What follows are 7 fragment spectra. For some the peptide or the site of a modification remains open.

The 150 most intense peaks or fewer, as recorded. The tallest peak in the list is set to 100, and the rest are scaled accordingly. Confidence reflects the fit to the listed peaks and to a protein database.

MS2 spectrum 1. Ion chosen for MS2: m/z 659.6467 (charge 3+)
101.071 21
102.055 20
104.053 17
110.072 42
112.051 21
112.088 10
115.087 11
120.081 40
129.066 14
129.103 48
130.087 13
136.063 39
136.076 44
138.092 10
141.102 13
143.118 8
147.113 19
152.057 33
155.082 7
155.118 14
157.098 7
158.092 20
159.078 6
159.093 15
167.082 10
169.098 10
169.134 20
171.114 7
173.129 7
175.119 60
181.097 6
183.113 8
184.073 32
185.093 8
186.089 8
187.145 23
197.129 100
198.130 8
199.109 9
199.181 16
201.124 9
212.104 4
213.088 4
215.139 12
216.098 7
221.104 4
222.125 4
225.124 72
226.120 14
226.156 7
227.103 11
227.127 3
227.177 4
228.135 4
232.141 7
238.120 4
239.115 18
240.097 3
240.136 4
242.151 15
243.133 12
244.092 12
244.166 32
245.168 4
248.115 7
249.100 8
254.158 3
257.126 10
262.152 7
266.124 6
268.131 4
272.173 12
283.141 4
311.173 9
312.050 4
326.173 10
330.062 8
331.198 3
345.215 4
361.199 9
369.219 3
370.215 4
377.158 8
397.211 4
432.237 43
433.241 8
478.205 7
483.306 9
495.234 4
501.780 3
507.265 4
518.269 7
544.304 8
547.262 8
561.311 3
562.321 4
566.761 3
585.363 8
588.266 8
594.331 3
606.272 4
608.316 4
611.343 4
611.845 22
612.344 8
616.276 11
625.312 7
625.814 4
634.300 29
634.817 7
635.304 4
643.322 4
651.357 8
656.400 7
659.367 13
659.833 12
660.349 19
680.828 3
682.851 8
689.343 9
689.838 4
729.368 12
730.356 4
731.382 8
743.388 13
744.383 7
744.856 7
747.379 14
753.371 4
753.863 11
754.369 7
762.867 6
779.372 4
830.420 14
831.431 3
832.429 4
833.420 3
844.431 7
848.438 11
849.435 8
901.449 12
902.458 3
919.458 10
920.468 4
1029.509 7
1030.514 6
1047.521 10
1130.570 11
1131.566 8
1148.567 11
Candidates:
1. (ac)-SIIQQHT(ph)QATLSDAWR (prob. 50%)
2. (ac)-SIIQQHTQAT(ph)LSDAWR (prob. 30%)
3. (ac)-S(ph)IIQQHTQATLSDAWR (prob. 20%)
From protein: Actin-related protein 2/3 complex subunit 5 (NCU03438, Q1K5B4)
Fragment annotation for the first candidate: 225.124 b2-H2O; 175.119 y1; 432.237 y3; 110.072 immonium H; 634.300 y5; 101.071 immonium Q; 158.092 y1-NH3; 102.055 a1; 159.093 immonium W; 747.379 y6; 830.420 y7-H2O; 243.133 b2; 901.449 y8-H2O; 215.139 a2; 729.368 y6-H2O; 848.438 y7; 1130.570 y10-H3PO4; 616.276 y5-H2O; 919.458 y8; 1047.521 y9; 112.088 immonium R-NH3; 361.199 y2; 547.262 y4; 849.435 y7 M+1; 1131.566 y10-H3PO4 M+1; 731.382 b6-H2O; 433.241 y3 M+1; 1029.509 y9-H2O; 1030.514 y9-H2O M+1; 635.304 y5 M+1; 730.356 y6-NH3; 507.265 internal-IQQH; 832.429 b7-H3PO4; 920.468 y8 M+1; 902.458 y8-H2O M+1; 594.331 b5-H2O

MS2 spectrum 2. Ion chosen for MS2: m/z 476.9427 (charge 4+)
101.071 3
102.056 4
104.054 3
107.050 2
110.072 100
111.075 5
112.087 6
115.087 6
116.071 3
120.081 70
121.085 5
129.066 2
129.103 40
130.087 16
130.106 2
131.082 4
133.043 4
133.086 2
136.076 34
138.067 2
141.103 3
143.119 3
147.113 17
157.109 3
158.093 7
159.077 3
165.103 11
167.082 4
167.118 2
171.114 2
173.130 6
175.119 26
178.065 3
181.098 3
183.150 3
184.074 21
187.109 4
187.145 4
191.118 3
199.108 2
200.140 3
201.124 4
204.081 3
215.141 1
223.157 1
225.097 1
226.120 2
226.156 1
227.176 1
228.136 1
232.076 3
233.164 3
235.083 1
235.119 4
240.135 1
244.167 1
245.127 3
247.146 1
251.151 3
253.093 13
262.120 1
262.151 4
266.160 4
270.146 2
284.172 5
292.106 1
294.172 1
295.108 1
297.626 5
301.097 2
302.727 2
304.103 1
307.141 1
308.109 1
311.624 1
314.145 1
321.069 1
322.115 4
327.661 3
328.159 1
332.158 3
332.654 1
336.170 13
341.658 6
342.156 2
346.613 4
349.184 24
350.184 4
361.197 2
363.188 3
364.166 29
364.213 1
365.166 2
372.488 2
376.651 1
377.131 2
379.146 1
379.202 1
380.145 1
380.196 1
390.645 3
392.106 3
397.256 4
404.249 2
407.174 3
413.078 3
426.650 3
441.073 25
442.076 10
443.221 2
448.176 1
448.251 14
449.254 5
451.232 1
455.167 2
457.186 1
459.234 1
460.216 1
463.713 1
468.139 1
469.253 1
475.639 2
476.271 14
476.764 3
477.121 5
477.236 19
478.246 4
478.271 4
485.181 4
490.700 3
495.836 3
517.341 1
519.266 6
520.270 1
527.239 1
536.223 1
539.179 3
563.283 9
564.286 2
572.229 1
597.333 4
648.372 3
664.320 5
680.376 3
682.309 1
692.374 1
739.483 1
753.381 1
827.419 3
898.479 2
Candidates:
1. HDS(ph)YHDDKYTDVSSR (prob. 95%)
Modifications: phosphorylation on S3
From protein: Cytochrome b561 domain-containing protein (NCU15832, U9W8S9)
Fragment annotation: 110.072 immonium H; 136.076 immonium Y; 175.119 y1; 349.184 y3; 448.251 y4; 253.093 b2; 563.283 y5; 158.093 y1-NH3; 112.087 immonium R-NH3; 449.254 y4 M+1; 664.320 y6; 111.075 immonium H M+1; 350.184 y3 M+1; 262.151 y2; 322.115 b3-H3PO4; 485.181 b4-H3PO4; 245.127 y2-NH3; 157.109 y1-H2O; 490.700 b8-H3PO4(2+); 426.650 b7-H3PO4(2+); 332.158 y3-NH3; 564.286 y5 M+1; 235.083 b2-H2O; 572.229 b9-H3PO4(2+); 311.624 b5-H3PO4(2+); 380.145 internal-YTD; 225.097 a2

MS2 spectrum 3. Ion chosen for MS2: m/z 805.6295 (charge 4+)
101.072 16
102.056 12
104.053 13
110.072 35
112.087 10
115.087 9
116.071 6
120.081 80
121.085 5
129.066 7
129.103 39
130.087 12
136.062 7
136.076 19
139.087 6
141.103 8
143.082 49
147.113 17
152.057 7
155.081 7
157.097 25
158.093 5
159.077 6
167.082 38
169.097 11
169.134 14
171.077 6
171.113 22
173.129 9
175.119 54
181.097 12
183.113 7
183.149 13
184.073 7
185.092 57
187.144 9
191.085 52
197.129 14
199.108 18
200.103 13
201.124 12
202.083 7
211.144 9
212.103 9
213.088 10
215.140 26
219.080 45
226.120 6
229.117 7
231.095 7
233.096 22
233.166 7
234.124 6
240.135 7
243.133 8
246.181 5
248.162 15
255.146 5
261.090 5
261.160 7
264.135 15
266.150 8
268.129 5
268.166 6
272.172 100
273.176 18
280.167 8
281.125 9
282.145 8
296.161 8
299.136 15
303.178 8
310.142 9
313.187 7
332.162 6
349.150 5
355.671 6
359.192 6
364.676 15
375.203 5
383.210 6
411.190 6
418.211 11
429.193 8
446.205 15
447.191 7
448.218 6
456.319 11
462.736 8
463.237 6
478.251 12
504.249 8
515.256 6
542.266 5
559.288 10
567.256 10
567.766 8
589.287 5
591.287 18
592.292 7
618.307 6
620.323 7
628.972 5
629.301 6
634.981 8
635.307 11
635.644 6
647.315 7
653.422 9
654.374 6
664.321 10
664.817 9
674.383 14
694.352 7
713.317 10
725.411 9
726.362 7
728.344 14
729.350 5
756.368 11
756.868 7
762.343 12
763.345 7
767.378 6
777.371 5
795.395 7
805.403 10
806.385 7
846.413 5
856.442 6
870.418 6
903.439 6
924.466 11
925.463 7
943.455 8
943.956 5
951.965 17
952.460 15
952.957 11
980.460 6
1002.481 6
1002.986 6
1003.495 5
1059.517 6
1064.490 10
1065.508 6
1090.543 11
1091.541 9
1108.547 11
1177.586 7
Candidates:
1. SMLDPSNFILTPNGTGGNKS(ph)PSPVHSGGGSAR (prob. 65%)
2. SMLDPSNFILTPNGT(ph)GGNKSPSPVHSGGGSAR (prob. 10%)
3. SMLDPSNFILTPNGTGGNKSPS(ph)PVHSGGGSAR (prob. 10%)
4. other (prob. 15%)
From protein: WH2 domain-containing protein (NCU03089, Q7SCZ7)
Fragment annotation for the first candidate: 120.081 immonium F; 175.119 y1; 191.085 a2; 219.080 b2; 110.072 immonium H; 591.287 y7; 951.965 y21-H3PO4(2+); 446.205 internal-PSNF; 952.460 y21-H3PO4(2+) M+1; 264.135 internal-PSP-H2O; 364.676 y8(2+); 299.136 internal-PSN; 728.344 y8; 104.053 immonium M; 924.466 y10; 1090.543 y12-H2O; 952.957 y21-H3PO4(2+) M+2; 1108.547 y12; 112.087 immonium R-NH3; 559.288 internal-PSNFI; 281.125 internal-PSN-H2O; 1091.541 y12-H2O M+1; 504.249 y6; 462.736 y10(2+); 282.145 internal-PSP; 184.073 internal-SGG-H2O; 447.191 b4; 202.083 internal-SGG; 925.463 y10 M+1; 592.292 y7 M+1; 1002.481 y22-H3PO4(2+); 1002.986 y22-H3PO4(2+) M+1; 767.378 y17-H3PO4(2+); 463.237 y10(2+) M+1; 332.162 b3; 903.439 y20-H3PO4(2+); 355.671 y8-H2O(2+); 846.413 y19-H3PO4(2+); 1003.495 y22-H3PO4(2+) M+2; 589.287 y13-H3PO4(2+); 121.085 immonium F M+1; 729.350 y8 M+1; 375.203 internal-NFI; 349.150 internal-SNF; 158.093 y1-NH3

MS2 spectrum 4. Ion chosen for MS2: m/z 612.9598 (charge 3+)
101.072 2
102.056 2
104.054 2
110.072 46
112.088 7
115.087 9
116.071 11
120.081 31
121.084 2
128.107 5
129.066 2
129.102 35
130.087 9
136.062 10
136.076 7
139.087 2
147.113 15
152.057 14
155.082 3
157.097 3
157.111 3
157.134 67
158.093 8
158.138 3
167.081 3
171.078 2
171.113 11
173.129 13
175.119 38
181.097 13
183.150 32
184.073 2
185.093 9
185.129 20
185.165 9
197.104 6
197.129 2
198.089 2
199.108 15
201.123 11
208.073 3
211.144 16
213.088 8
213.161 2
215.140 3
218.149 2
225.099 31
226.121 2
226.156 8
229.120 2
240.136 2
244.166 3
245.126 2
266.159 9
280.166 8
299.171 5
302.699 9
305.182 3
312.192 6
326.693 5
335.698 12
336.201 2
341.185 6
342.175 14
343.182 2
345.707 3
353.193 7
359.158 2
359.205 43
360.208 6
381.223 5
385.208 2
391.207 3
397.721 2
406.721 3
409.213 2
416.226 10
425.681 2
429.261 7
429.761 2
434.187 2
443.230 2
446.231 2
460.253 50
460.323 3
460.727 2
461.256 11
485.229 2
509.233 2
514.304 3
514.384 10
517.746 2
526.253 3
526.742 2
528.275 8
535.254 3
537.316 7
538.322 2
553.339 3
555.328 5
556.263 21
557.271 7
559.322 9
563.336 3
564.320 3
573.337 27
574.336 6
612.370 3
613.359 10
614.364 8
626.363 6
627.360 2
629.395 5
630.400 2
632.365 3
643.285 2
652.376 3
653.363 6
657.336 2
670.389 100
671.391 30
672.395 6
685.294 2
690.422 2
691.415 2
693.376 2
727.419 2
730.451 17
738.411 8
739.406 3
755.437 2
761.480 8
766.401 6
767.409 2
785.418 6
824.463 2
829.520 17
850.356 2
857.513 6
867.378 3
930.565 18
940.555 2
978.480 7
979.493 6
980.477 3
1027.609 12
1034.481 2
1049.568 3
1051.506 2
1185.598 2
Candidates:
1. ALSHKS(ph)SFNDPLTPSR (prob. 55%)
2. ALSHKSS(ph)FNDPLTPSR (prob. 40%)
From protein: Uncharacterized protein (NCU01277, Q7S7B5)
Fragment annotation for the first candidate: 670.389 y6; 157.134 a2; 460.253 y4; 110.072 immonium H; 359.205 y3; 175.119 y1; 183.150 internal-PL-CO; 120.081 immonium F; 225.099 internal-SH; 671.391 y6 M+1; 573.337 y5; 185.129 b2; 211.144 internal-PL; 199.108 internal-TP; 342.175 y3-NH3; 173.129 internal-LS-CO; 181.097 internal-TP-H2O; 335.698 y6(2+); 201.123 internal-LS; 171.113 internal-TP-CO; 461.256 y4 M+1; 185.093 internal-PS; 213.088 internal-DP; 158.093 y1-NH3; 537.316 b5; 112.088 immonium R-NH3; 353.193 internal-SHK; 672.395 y6 M+2; 653.363 y6-NH3; 574.336 y5 M+1; 360.208 y3 M+1; 785.418 y7; 197.104 internal-SH-CO; 312.192 internal-PLT; 555.328 y5-H2O; 326.693 y6-H2O(2+); 167.081 internal-PS-H2O; 215.140 internal-LT; 652.376 y6-H2O; 244.166 a3; 391.207 b4-H2O; 157.097 internal-PS-CO; 535.254 b10-H3PO4(2+); 158.138 a2 M+1; 443.230 y4-NH3; 197.129 internal-LT-H2O; 336.201 y6(2+) M+1; 245.126 y2-NH3; 121.084 immonium F M+1; 538.322 b5 M+1; 693.376 b7-H3PO4; 343.182 y3-NH3 M+1

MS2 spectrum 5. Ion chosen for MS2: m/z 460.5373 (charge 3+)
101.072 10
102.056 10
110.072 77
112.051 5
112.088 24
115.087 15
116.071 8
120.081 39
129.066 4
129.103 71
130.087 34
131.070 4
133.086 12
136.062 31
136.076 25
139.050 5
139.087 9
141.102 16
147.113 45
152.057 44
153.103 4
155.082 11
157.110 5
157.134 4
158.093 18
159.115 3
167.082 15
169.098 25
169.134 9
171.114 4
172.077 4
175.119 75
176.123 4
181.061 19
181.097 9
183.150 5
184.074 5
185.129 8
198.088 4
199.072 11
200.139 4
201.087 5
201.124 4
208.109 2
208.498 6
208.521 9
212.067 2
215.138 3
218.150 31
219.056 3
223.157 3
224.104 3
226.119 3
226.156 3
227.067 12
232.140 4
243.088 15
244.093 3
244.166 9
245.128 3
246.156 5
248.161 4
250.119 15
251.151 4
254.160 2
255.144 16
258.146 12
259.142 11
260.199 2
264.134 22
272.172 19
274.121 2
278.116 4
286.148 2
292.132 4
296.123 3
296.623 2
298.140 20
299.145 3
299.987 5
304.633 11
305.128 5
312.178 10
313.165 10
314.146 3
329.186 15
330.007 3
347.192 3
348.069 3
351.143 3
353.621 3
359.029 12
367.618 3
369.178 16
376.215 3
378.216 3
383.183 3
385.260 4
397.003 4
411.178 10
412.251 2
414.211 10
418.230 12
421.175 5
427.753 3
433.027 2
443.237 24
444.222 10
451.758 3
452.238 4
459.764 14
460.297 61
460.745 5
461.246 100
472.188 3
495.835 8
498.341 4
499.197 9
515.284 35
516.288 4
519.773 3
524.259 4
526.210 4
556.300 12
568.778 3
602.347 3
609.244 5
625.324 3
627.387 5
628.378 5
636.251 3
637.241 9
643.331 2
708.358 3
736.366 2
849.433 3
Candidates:
1. QDGS(ph)FHIPAEAK (prob. 99%)
Modifications: phosphorylation on S4
From protein: Large ribosomal subunit protein uL30 (rpl-7, Q7SBD5)
Fragment annotation: 110.072 immonium H; 129.103 y1-H2O; 147.113 y1; 120.081 immonium F; 515.284 y5; 130.087 y1-NH3; 218.150 y2; 298.140 internal-PAE; 369.178 internal-PAEA; 329.186 y3-H2O; 227.067 b2-NH3; 418.230 y4; 258.146 y5(2+); 101.072 a1; 102.056 immonium E; 201.124 y2-NH3; 516.288 y5 M+1; 200.139 y2-H2O; 347.192 y3; 519.773 y10-H3PO4(2+); 299.145 internal-PAE M+1; 367.618 b6-H2O(2+)

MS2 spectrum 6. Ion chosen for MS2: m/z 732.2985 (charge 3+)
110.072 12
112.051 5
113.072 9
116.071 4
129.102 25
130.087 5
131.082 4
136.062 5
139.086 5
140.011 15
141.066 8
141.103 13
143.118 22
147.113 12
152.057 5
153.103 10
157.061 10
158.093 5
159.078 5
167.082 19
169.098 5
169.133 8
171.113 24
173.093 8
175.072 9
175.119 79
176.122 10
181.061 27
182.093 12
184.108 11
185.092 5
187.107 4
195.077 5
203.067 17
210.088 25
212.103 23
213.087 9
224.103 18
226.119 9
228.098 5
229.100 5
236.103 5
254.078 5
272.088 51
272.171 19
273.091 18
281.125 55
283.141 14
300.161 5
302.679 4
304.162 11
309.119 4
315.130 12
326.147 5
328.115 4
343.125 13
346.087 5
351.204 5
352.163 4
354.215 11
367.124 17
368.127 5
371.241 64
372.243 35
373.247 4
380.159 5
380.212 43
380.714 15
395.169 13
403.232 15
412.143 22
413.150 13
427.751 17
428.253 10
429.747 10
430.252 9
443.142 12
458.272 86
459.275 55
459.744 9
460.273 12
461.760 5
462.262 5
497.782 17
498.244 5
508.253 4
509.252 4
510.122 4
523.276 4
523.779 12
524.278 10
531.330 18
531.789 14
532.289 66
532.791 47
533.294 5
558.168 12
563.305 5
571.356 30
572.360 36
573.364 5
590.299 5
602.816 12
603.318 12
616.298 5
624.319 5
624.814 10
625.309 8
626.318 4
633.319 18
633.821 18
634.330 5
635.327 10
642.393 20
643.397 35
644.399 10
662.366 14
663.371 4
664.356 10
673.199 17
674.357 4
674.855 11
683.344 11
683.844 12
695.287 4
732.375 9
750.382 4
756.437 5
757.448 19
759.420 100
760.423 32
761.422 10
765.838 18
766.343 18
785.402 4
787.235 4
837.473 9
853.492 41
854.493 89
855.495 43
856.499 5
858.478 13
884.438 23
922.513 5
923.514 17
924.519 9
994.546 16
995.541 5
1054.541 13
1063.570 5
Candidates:
1. ATS(ph)PNNPDDDDDVPMKVER (prob. 85%)
2. other (prob. 15%)
Modifications: phosphorylation on S3
From protein: Chromatin-remodeling ATPase INO80 (crf2-1, Q872I5)
Fragment annotation: 759.420 y6; 175.119 y1; 380.212 y6(2+); 760.423 y6 M+1; 765.838 y13(2+); 766.343 y13(2+) M+1; 531.330 y4; 380.714 y6(2+) M+1; 403.232 y3; 662.366 y5; 858.478 y7; 304.162 y2; 761.422 y6 M+2; 429.747 y7(2+); 176.122 y1 M+1; 430.252 y7(2+) M+1; 173.093 b2; 158.093 y1-NH3; 663.371 y5 M+1

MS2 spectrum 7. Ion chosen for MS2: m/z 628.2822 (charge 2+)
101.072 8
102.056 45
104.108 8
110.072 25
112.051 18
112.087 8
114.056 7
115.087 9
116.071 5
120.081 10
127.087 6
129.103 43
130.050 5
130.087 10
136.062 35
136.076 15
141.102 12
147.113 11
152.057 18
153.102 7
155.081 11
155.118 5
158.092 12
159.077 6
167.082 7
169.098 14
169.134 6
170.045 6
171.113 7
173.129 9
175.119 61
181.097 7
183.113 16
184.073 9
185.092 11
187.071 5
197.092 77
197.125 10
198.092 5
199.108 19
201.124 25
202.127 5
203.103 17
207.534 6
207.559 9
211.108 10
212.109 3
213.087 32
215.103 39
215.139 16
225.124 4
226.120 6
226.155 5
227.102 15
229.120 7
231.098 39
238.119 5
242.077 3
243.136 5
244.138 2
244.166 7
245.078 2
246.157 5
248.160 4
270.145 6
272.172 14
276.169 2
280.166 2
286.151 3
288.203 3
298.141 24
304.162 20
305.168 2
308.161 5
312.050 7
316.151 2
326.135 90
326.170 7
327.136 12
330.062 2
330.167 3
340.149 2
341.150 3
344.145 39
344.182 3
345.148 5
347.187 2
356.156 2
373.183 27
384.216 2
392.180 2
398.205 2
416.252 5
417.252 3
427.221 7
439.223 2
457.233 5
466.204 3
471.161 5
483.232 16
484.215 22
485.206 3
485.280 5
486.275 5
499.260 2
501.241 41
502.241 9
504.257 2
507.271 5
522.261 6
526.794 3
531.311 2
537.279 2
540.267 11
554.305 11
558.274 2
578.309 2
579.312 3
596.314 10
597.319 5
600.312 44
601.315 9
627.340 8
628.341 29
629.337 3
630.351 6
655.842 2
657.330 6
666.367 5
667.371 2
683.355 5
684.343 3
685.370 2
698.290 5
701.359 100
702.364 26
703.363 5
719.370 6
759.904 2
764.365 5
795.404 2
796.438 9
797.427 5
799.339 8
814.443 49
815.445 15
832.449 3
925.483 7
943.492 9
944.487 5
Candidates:
1. (ac)-ATELTVQS(ph)ER (prob. 99%)
Modifications: acetylation on the N-terminus and phosphorylation on S8
From protein: 40S ribosomal protein S11 (NCU03102, Q7SFZ2)
Fragment annotation: 701.359 y6-H3PO4; 326.135 b3-H2O; 197.092 b2-H2O; 175.119 y1; 814.443 y7-H3PO4; 102.056 immonium E; 600.312 y5-H3PO4; 501.241 y4-H3PO4; 215.103 b2; 344.145 b3; 231.098 internal-TE; 213.087 internal-TE-H2O; 373.183 y3-H3PO4; 702.364 y6-H3PO4 M+1; 201.124 internal-TV; 304.162 y2; 203.103 internal-TE-CO; 183.113 internal-TV-H2O; 215.139 internal-LT; 815.445 y7-H3PO4 M+1; 158.092 y1-NH3; 327.136 b3-H2O M+1; 540.267 b5-H2O; 943.492 y8-H3PO4; 601.315 y5-H3PO4 M+1; 173.129 internal-TV-CO; 502.241 y4-H3PO4 M+1; 112.087 immonium R-NH3; 799.339 y6; 101.072 immonium Q; 114.056 b1; 326.170 internal-TEL-H2O; 698.290 y5; 202.127 internal-TV M+1; 243.136 internal-EL; 944.487 y8-H3PO4 M+1; 457.233 b4; 345.148 b3 M+1; 703.363 y6-H3PO4 M+2; 471.161 y3; 225.124 internal-EL-H2O; 344.182 internal-TEL; 286.151 y2-H2O; 316.151 a3; 439.223 b4-H2O; 305.168 y2 M+1; 558.274 b5

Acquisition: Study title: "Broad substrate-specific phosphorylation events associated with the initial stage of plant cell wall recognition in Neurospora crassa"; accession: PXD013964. Derived from Neurospora crassa. Proteolytic enzyme: trypsin. Instrument for these spectra: Q Exactive.